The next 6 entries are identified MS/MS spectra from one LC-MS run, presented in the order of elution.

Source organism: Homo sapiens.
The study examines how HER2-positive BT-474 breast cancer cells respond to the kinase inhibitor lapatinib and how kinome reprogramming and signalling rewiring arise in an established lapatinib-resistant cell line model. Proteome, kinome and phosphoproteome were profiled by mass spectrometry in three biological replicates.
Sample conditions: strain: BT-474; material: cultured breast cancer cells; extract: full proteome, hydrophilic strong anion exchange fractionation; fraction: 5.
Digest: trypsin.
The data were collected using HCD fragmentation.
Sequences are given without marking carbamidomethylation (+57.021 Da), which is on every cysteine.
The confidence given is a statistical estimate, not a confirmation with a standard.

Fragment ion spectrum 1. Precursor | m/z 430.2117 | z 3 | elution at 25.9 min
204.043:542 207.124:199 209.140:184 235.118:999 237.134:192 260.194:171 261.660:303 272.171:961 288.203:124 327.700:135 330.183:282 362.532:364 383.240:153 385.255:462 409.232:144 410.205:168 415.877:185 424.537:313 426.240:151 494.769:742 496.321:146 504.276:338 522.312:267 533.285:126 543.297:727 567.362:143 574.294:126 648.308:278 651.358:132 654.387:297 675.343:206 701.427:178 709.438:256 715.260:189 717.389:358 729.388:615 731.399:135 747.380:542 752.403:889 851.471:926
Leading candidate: [+43.0058]-CPHVTEHIPR
Assignment confidence: 0.99
Other possibilities: none in contention
Calculated mass: 1287.6142 Da
Mass error: -0.8 ppm
Matched intensity: 63%
Order taken from the database: P9-R10
Matched peaks: 235.118: PH internal; 272.171: y2; 851.471: y7; 752.403: y6; 494.769: y8++; 543.297: y9++; 204.043: b1; 385.255: y3; 362.532: y9+++; 424.537: precursor-NH3+++; 261.660: y4++; 330.183: y8+++; 522.312: y4; 207.124: PH-CO internal; 237.134: HV internal; 209.140: HV-CO internal; 426.240: y7++; 651.358: y5

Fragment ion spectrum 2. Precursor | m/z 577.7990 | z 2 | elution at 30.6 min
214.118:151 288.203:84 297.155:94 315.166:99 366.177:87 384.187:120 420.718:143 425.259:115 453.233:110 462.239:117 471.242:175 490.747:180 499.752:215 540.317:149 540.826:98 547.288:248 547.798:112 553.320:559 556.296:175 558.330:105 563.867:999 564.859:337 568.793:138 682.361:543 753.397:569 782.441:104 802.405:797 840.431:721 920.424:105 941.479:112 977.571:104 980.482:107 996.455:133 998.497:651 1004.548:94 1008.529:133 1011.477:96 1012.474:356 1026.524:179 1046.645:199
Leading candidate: [+43.0058]-LGTSAEGAHLR
Assignment confidence: 0.99
Other possibilities: none in contention
Calculated mass: 1153.5840 Da
Mass error: -0.5 ppm
Matched intensity: 51%
Order taken from the database: G7-A8
Matched peaks: 840.431: y8; 998.497: y10; 753.397: y7; 553.320: y5; 682.361: y6; 499.752: y10++; 490.747: b10++; 471.242: y9++; 214.118: b2; 420.718: y8++; 568.793: precursor-H2O++; 384.187: b4-H2O; 462.239: y9-H2O++; 425.259: y3; 941.479: y9; 980.482: b10; 315.166: b3; 297.155: b3-H2O; 288.203: y2

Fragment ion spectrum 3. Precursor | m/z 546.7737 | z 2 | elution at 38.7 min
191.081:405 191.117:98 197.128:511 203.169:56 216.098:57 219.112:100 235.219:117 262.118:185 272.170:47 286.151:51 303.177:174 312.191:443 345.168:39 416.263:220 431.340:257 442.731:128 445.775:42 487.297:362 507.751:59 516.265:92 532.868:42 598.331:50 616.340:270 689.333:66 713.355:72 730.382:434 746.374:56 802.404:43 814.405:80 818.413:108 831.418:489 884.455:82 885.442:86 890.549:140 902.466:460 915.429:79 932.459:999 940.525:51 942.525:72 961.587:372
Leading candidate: [+43.0058]-FATNEAIQR
Assignment confidence: 0.99
Other possibilities: none in contention
Calculated mass: 1091.5360 Da
Mass error: -2.9 ppm
Matched intensity: 42%
Order taken from the database: Q8-R9
Matched peaks: 902.466: y8; 730.382: y6; 191.081: b1; 487.297: y4; 616.340: y5; 416.263: y3; 262.118: b2; 303.177: y2; 442.731: y8-H2O++; 885.442: y8-NH3; 884.455: y8-H2O; 814.405: y7-NH3; 713.355: y6-NH3; 216.098: TN internal; 286.151: y2-NH3; 598.331: y5-H2O

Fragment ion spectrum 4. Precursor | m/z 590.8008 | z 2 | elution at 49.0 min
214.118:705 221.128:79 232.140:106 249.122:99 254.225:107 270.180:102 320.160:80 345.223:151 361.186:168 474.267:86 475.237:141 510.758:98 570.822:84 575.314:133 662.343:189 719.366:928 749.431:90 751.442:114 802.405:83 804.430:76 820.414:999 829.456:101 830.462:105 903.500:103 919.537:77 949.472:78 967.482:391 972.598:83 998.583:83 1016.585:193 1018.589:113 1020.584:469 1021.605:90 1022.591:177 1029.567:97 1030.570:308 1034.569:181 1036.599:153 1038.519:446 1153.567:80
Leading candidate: [+43.0058]-VAFTGSTEIGR
Assignment confidence: 0.99
Other possibilities: none in contention
Calculated mass: 1179.5884 Da
Mass error: -1.1 ppm
Matched intensity: 61%
Order taken from the database: G10-R11
Matched peaks: 820.414: y8; 719.366: y7; 214.118: b2; 1038.519: y10; 967.482: y9; 662.343: y6; 361.186: b3; 345.223: y3; 475.237: y9-H2O++; 575.314: y5; 232.140: y2; 249.122: FT internal; 510.758: y10-H2O++; 474.267: y4; 802.405: y8-H2O; 320.160: AFT internal; 221.128: FT-CO internal

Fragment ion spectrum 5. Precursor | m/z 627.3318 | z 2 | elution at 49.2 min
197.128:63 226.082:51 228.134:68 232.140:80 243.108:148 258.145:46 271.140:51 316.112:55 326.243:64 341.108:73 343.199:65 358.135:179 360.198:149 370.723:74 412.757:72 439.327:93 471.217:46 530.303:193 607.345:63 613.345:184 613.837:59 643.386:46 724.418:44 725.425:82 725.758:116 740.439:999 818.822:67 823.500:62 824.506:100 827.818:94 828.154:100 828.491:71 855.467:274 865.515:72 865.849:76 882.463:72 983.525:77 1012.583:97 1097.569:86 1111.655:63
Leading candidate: [+43.0058]-INQDPLGIQGR
Assignment confidence: 0.99
Other possibilities: none in contention
Calculated mass: 1252.6524 Da
Mass error: -2.7 ppm
Matched intensity: 53%
Order taken from the database: G7-I8, G10-R11
Matched peaks: 740.439: y7; 855.467: y8; 530.303: y5; 358.135: NQD internal; 360.198: y3; 243.108: NQ internal; 1097.569: y10; 232.140: y2; 983.525: y9; 370.723: y7++; 271.140: b2; 643.386: y6

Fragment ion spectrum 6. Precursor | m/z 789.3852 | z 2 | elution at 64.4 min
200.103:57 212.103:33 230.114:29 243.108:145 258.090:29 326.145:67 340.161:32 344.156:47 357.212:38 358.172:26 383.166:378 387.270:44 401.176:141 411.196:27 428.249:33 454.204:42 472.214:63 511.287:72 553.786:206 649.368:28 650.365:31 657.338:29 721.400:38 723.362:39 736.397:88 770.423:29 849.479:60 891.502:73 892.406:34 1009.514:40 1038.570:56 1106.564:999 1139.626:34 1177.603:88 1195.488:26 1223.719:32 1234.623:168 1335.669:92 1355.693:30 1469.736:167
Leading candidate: [+43.0058]-AQTGAPCLSFDIVR
Assignment confidence: 0.90
Other possibilities: none in contention
Calculated mass: 1576.7668 Da
Mass error: -6.9 ppm
Matched intensity: 77%
Order taken from the database: A1-Q2, F10-D11, I12-R14
Matched peaks: 1106.564: y9; 383.166: b4-H2O; 553.786: y9++; 1234.623: y11; 243.108: b2; 401.176: b4; 1335.669: y12; 1177.603: y10; 736.397: y6; 326.145: b3-H2O; 472.214: b5; 849.479: y7; 344.156: b3; 387.270: y3; 454.204: b5-H2O; 1009.514: y8; 723.362: y13-H2O++; 212.103: QT-H2O internal; 230.114: QT internal; 258.090: PC internal; 649.368: y5; 358.172: QTGA internal